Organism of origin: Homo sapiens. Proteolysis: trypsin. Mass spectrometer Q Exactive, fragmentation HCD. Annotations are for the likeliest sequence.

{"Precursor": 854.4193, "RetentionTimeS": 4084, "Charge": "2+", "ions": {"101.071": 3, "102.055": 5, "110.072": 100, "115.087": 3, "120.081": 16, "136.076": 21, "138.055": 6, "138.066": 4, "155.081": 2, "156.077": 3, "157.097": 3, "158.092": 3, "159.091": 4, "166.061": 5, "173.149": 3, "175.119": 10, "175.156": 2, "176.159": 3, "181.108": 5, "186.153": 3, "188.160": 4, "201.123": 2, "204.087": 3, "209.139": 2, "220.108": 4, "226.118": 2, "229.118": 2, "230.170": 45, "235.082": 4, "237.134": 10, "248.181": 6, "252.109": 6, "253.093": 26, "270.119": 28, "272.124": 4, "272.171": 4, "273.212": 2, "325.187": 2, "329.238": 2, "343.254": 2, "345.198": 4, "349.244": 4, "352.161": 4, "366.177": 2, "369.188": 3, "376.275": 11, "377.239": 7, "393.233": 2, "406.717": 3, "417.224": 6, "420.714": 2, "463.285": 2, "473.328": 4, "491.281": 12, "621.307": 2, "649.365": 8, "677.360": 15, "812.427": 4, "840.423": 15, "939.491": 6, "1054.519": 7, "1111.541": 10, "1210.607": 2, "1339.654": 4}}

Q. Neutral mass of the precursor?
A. It is 1706.824 Da, since (m/z − 1.00728) × 2 gives that value.

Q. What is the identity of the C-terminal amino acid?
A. Asparagine, i.e. N.

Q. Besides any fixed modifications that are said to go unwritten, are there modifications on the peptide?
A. Yes, this peptide carries a TMT 6/10/11-plex tag on the N-terminus.

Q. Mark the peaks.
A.
102.06  imm(E)
110.07  imm(H)
120.08  imm(F)
136.08  imm(Y)
157.10  int GV
159.09  imm(W)
201.12  int VE-CO
209.14  int VH-CO
229.12  int VE
230.17  intact tag
237.13  int VH
252.11  y2-H2O
253.09  y2-NH3
270.12  y2
272.12  int VDG
349.24  a1
352.16  y3-NH3
366.18  int EVH
369.19  y3
377.24  b1
463.29  a2
491.28  b2
649.37  a3
677.36  b3
812.43  a4
840.42  b4
939.49  b5
1054.52  b6
1111.54  b7
1210.61  b8
1339.65  b9

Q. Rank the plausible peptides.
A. (+229.16)-FNWYVDGVEVHN
Chance of being right: 99%

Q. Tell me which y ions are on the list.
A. y2 and y3.

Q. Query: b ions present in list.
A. b1, b2, b3, b4, b5, b6, b7, b8 and b9.

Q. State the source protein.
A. Immunoglobulin gamma-1 heavy chain (P0DOX5), residues 277 to 288; number of other genes with the same peptide: 3.

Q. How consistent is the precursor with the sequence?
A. We calculate m/z 854.4201, so the error is -0.9 ppm.